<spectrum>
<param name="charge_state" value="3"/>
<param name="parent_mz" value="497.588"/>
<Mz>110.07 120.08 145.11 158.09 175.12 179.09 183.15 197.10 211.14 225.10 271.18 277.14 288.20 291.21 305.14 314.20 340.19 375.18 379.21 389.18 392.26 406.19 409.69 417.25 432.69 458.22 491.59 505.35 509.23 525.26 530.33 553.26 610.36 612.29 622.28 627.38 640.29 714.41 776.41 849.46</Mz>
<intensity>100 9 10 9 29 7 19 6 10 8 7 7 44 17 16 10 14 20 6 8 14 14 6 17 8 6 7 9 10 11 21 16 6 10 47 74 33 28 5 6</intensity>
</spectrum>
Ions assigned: 110.07 [Imm-H], 120.08 [Imm-F], 145.11 [cleaved tag], 158.09 [y1-NH3+], 175.12 [y1+], 183.15 [internal PI-CO], 197.10 [internal SH-CO], 211.14 [internal PI], 225.10 [internal SH], 271.18 [y2-NH3+], 277.14 [a1+], 288.20 [y2+], 305.14 [b1+], 314.20 [y5++], 340.19 [internal PIE], 389.18 [b5++], 406.19 [b2+], 417.25 [y3+], 432.69 [b6++], 491.59 [precursor-H2O+++], 525.26 [a3+], 530.33 [y4+], 553.26 [b3+], 610.36 [y5-NH3+], 612.29 [a4+], 622.28 [b4-H2O+], 627.38 [y5+], 640.29 [b4+], 714.41 [y6+]
Interpretation: (+144.10)-C(+57.02)TFSHSPIELR
Certainty: 0.99
Close rivals: n/a
Calculated mass: 1489.7469 Da
Backbone bonds with an ion: 10 of 10
Precursor neutral mass: 1489.742 Da
Order not shown by the fragments: none

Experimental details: Taxon: Mus musculus. Experimental condition: material: sperm; itraq mix: Cmtm4 knockout and wild type. For digestion, trypsin was used. Measured on Q Exactive.